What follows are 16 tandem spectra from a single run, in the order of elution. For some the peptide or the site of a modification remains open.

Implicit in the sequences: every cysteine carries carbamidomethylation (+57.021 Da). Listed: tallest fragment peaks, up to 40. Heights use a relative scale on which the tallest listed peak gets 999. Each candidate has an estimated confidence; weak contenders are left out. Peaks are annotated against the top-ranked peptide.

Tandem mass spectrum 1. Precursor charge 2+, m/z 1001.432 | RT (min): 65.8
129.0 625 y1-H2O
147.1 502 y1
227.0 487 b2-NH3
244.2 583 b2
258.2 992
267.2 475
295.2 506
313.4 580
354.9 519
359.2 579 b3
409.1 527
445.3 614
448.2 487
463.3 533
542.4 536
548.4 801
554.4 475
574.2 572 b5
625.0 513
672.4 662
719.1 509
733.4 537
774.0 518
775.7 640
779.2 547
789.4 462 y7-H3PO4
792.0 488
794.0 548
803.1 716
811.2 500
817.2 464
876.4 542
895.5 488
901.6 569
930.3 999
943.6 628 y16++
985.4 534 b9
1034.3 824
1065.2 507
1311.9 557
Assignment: DQDQSSPKVEVTS[Phospho]EDEK as its M+1 isotope, 65%; or DQDQSSPKVEVT[Phospho]SEDEK as its M+1 isotope, 20%
These differ only in where the modification sits.

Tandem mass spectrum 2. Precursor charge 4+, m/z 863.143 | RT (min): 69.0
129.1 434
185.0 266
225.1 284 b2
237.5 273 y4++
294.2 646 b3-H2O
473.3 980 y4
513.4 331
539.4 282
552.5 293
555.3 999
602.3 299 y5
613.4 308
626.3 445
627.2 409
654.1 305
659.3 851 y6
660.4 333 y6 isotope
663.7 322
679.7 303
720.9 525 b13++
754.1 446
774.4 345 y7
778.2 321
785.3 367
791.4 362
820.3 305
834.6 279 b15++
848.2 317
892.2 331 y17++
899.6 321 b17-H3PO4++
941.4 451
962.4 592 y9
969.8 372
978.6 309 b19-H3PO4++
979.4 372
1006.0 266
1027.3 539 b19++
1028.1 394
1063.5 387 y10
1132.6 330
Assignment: SHSHS[Phospho]AATRPTLNNINNTGMTTTTSN[Deamidated]GEPNSR, 90%

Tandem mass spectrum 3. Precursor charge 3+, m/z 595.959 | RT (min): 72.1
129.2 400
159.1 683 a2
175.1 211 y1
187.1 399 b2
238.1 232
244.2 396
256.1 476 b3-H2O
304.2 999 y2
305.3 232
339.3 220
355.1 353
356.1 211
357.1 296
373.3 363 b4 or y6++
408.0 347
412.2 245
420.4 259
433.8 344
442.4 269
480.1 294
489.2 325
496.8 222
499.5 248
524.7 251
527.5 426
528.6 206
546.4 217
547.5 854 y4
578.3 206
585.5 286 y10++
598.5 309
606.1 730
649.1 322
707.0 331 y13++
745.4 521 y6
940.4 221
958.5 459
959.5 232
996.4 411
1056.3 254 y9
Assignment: VSSVTAAIGSS[Phospho]PTKDER as its M+1 isotope, 90%; or VSSVTAAIGS[Phospho]SPTKDER as its M+1 isotope, 5%
These differ only in where the modification sits.

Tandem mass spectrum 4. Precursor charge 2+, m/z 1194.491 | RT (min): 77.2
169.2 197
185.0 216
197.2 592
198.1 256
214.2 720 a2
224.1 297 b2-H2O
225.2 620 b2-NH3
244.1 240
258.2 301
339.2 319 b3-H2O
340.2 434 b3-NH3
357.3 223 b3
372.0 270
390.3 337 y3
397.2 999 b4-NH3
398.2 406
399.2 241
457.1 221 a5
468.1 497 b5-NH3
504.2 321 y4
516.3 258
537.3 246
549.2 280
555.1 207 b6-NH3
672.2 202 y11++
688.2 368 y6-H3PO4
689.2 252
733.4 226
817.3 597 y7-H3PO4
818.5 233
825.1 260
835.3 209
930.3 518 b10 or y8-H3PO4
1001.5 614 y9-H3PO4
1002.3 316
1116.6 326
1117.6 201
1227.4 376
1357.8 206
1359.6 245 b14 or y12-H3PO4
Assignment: QIDGASSPSSNEDALES[Phospho]DNNEK as its M+1 isotope, 65%; or QIDGASS[Phospho]PSSNEDALESDNNEK as its M+1 isotope, 10%; or QIDGASSPS[Phospho]SNEDALESDNNEK as its M+1 isotope, 5%
These differ only in where the modification sits.

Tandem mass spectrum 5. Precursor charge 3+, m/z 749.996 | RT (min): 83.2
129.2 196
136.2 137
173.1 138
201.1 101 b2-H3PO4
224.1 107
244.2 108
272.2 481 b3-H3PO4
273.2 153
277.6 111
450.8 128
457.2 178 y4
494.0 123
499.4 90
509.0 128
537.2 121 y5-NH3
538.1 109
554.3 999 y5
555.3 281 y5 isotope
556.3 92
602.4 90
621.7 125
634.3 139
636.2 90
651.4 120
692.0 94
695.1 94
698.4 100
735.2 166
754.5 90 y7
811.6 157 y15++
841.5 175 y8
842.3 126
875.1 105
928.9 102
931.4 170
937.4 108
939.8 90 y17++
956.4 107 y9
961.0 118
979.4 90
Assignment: S[Phospho]MAQQLNDADHDSSIPPGQR as its M+1 isotope, 90%
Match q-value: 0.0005

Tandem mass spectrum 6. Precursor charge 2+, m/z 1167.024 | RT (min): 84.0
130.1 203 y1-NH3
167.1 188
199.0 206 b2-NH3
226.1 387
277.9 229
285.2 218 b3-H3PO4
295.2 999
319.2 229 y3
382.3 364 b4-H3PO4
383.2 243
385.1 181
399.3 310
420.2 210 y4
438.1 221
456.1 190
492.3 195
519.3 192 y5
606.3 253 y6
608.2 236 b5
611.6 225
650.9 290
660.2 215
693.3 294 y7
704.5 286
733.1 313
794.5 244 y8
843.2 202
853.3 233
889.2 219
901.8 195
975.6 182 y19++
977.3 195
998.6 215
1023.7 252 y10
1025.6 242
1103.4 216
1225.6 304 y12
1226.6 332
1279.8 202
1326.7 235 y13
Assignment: TNS[Phospho]PQPTSLTSDNDTSSVTTAK as its M+1 isotope, 95%
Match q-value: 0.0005

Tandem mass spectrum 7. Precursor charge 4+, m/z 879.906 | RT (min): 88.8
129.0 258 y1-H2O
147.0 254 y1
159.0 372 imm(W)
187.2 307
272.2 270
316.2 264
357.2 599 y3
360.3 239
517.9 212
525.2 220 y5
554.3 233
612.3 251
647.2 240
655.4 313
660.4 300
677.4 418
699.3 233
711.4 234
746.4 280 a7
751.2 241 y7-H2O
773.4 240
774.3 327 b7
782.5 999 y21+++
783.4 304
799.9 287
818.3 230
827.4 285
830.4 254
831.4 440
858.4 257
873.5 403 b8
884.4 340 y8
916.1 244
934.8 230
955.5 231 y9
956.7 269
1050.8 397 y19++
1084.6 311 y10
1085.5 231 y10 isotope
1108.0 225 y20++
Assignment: KSSDIDQVNNAEDPSRDTSGWEEADDEPAPIK as its M+1 isotope, 90%
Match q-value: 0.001

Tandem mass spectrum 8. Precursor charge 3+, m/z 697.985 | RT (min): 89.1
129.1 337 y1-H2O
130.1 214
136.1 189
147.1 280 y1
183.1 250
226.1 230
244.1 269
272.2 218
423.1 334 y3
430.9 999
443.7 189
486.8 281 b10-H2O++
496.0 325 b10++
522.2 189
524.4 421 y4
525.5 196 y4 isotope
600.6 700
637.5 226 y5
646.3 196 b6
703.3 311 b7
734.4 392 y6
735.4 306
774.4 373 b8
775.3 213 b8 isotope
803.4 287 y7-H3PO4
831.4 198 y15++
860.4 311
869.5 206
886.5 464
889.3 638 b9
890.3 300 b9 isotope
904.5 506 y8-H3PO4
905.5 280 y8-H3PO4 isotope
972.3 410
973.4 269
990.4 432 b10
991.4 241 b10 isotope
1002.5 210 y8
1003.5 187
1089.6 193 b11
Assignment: KGDEESGADTVTS[Phospho]PITFEK as its M+1 isotope, 95%

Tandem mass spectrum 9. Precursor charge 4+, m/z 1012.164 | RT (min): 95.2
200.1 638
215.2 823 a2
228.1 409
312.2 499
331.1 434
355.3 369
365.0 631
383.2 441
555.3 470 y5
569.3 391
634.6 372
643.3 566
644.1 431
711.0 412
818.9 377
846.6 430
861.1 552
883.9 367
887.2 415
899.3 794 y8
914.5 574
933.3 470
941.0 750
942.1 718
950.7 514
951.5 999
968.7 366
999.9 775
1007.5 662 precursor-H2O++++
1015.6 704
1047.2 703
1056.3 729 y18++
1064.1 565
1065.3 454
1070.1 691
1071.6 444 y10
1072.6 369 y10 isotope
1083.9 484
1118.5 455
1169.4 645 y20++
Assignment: ELSANDGCLNTDSDTNININDDDHYS[Phospho]GDDNDGHLTK as its M+1 isotope, 20%; or ELSANDGCLNTDSDTNININDDDHY[Phospho]SGDDNDGHLTK as its M+1 isotope, 15%; or ELS[Phospho]ANDGCLNTDSDTNININDDDHYSGDDNDGHLTK as its M+1 isotope, 10%; or ELSANDGCLNTDS[Phospho]DTNININDDDHYSGDDNDGHLTK as its M+1 isotope, 5%
These differ only in where the modification sits.

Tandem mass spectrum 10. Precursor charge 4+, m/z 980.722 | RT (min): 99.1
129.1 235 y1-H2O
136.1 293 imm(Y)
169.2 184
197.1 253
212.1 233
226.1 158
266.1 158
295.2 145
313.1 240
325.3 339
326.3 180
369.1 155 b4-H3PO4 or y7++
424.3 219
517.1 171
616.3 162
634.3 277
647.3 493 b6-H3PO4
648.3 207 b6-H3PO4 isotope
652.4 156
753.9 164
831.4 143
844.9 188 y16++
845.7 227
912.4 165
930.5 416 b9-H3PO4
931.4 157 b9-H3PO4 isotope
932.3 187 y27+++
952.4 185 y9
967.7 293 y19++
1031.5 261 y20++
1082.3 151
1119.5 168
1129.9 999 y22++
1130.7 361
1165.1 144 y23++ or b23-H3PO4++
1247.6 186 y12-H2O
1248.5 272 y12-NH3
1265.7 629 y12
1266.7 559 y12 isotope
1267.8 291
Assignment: AS[Phospho]LDYDPSVPNTSYAPVQSASPVVKPTDNTSSSSNKK as its M+1 isotope, 30%; or ASLDYDPSVPNTS[Phospho]YAPVQSASPVVKPTDNTSSSSNKK as its M+1 isotope, 20%; or ASLDYDPSVPNT[Phospho]SYAPVQSASPVVKPTDNTSSSSNKK as its M+1 isotope, 15%; or ASLDYDPS[Phospho]VPNTSYAPVQSASPVVKPTDNTSSSSNKK as its M+1 isotope, 15%
These differ only in where the modification sits.

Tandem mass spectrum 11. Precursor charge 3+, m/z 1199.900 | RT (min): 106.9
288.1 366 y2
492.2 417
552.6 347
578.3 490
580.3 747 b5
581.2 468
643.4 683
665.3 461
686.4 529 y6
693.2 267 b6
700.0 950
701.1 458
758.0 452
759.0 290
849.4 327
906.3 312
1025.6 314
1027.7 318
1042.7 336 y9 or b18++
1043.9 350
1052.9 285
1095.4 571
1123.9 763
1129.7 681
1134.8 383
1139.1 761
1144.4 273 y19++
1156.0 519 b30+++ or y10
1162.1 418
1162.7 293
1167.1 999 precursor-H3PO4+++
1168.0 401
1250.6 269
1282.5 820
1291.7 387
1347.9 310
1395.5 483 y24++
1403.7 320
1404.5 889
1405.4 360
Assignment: VNNDHINESTVSSQYLS[Phospho]DDNELSLRPATERI as its M+1 isotope, 75%; or VNNDHINESTVSS[Phospho]QYLSDDNELSLRPATERI as its M+1 isotope, 5%
These differ only in where the modification sits.

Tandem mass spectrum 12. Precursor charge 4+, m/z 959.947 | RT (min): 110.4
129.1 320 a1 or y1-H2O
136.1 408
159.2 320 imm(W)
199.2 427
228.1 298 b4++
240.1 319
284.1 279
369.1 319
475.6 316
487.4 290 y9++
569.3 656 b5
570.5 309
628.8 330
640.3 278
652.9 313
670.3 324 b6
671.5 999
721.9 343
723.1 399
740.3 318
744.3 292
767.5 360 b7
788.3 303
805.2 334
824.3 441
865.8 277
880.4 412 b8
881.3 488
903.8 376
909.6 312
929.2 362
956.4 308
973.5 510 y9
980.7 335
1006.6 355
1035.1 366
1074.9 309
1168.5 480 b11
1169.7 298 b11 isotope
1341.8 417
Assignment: RPLSDTPISSNWNSPGITEENTPSDS[Phospho]PENSATNLK as its M+1 isotope, 55%; or RPLSDTPISSNWNSPGITEENTPS[Phospho]DSPENSATNLK as its M+1 isotope, 10%; or RPLSDTPISSNWNSPGITEENT[Phospho]PSDSPENSATNLK as its M+1 isotope, 10%; or RPLSDTPISSNWNS[Phospho]PGITEENTPSDSPENSATNLK as its M+1 isotope, 10%
These differ only in where the modification sits.

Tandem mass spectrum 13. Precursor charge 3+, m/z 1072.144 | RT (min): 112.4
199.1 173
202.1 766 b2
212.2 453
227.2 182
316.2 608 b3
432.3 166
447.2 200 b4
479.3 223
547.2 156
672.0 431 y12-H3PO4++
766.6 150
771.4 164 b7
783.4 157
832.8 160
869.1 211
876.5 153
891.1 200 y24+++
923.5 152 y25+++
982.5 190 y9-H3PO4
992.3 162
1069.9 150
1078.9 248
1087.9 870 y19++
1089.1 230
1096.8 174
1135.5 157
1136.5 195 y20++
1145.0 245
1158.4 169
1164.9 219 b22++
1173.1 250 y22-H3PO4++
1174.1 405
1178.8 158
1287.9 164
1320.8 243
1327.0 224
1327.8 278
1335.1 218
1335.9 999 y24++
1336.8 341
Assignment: NSNMPNIGNPSSINMSDFGRPPNNSS[Phospho]QTR as its M+1 isotope, 35%; or NSNMPNIGNPSSINMSDFGRPPNNS[Phospho]SQTR as its M+1 isotope, 30%; or NSNMPNIGNPSSINMSDFGRPPNNSSQT[Phospho]R as its M+1 isotope, 20%
These differ only in where the modification sits.

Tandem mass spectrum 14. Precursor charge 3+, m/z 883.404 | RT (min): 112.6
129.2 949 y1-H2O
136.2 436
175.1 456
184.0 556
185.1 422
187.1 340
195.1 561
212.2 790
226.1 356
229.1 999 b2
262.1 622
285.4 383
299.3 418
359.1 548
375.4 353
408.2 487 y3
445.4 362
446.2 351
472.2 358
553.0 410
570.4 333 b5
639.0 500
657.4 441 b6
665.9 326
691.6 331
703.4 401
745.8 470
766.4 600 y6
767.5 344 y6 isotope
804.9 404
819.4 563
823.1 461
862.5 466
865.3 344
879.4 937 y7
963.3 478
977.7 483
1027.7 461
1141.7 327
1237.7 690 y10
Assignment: NNINNSTKDELS[Phospho]PNFLNEDNFK as its M+1 isotope, 50%; or NNINNS[Phospho]TKDELSPNFLNEDNFK as its M+1 isotope, 20%; or NNINNST[Phospho]KDELSPNFLNEDNFK as its M+1 isotope, 15%
These differ only in where the modification sits.

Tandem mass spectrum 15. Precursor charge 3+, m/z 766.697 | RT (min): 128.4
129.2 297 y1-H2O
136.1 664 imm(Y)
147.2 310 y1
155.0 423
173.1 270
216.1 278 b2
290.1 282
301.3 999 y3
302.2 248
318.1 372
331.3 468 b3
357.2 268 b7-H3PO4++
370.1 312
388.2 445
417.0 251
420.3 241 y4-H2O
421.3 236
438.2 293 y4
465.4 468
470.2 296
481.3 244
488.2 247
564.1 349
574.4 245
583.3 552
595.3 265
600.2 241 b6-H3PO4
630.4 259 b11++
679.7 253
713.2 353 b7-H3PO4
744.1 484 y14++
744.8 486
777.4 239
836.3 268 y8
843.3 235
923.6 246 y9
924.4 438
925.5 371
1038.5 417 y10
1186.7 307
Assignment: TNDSS[Phospho]LLPGYMDSATLLHPGK as its M+1 isotope, 55%; or TNDS[Phospho]SLLPGYMDSATLLHPGK as its M+1 isotope, 40%
These differ only in where the modification sits.

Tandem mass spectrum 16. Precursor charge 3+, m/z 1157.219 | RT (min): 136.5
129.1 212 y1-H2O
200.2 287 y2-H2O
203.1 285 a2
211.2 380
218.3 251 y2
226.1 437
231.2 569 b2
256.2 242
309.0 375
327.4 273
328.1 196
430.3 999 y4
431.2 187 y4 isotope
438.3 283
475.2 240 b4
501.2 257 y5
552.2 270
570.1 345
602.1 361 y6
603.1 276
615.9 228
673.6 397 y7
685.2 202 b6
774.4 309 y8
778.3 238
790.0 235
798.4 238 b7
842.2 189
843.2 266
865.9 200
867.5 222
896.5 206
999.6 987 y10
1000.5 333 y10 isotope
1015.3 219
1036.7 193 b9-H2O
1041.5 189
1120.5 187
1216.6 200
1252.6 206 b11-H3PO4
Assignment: TEEDPIIKQDT[Phospho]PSNLDFDFALPQTATAPDAK as its M+1 isotope, 75%; or TEEDPIIKQDTPS[Phospho]NLDFDFALPQTATAPDAK as its M+1 isotope, 15%
These differ only in where the modification sits.

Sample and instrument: Taxonomy: Saccharomyces cerevisiae. Proteolysis: trypsin. Instrument of acquisition: Orbitrap Fusion Lumos. Expect fragment mass errors of up to 0.5 m/z.